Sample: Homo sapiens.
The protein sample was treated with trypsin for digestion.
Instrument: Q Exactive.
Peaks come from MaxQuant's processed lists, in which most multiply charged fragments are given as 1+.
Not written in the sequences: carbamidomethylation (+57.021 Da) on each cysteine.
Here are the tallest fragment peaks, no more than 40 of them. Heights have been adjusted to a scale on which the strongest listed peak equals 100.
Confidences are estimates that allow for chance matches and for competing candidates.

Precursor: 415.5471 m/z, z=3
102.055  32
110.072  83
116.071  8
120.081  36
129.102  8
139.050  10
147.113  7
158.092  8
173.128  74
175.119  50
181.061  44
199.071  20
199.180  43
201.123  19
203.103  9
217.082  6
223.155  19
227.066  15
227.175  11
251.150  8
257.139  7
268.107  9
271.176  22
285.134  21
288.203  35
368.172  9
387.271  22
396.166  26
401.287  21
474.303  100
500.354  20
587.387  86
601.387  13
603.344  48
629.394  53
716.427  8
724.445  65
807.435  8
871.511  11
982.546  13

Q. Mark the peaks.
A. [(175.119, "y1"), (288.203, "y2"), (387.271, "y3"), (474.303, "y4"), (587.387, "y5"), (724.445, "y6"), (871.511, "y7"), (158.092, "y1-NH3"), (271.176, "y2-NH3"), (982.546, "y8-H2O"), (227.066, "b2-H2O"), (102.055, "a1"), (217.082, "a2"), (173.128, "internal IS-CO"), (201.123, "internal IS"), (223.155, "internal HI-CO"), (251.150, "internal HI"), (257.139, "internal FH-CO"), (285.134, "internal FH"), (110.072, "H immonium"), (120.081, "F immonium")]

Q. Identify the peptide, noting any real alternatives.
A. EDEFHISVIR, probability 99%

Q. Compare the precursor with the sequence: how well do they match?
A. The mass error is -0.2 ppm, as the calculated m/z is 415.5472.

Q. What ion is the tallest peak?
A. At m/z 474.303: y4, corresponding to the last 4 residues (SVIR), charge 1+.

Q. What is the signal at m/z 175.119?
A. m/z 175.119, ion y1, the last residue (R), charge 1+.

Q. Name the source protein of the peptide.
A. Choline kinase alpha (CHKA, P35790), residues 108 to 117.